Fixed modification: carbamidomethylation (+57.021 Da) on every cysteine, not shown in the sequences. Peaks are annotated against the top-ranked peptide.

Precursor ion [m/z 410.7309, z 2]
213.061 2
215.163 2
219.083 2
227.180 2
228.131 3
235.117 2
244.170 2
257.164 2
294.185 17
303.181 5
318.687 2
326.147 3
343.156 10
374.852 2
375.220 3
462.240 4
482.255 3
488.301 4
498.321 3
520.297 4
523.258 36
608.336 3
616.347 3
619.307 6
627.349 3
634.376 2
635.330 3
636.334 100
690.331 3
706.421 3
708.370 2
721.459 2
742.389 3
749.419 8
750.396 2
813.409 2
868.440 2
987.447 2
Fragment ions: internal LI (227.180), y_2 (294.185), y_6++ (375.220), y_4 (523.258), y_5-NH3 (619.307), y_5 (636.334), y_6 (749.419)
Ranked matches:
1) ALINDFK - very likely
Modifications: none; Formula: C38H61N9O11; Monoisotopic mass: 819.4491 Da; Precursor error: -2.2 ppm; Cleavages seen: 4 of 6; Stretches of unproven order: N4-D5, F6-K7

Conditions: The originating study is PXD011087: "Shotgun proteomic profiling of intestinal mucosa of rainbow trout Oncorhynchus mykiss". Sampled organism(s): Oncorhynchus mykiss. Proteolytic enzyme: trypsin. What were the spectra measured on? TripleTOF 5600.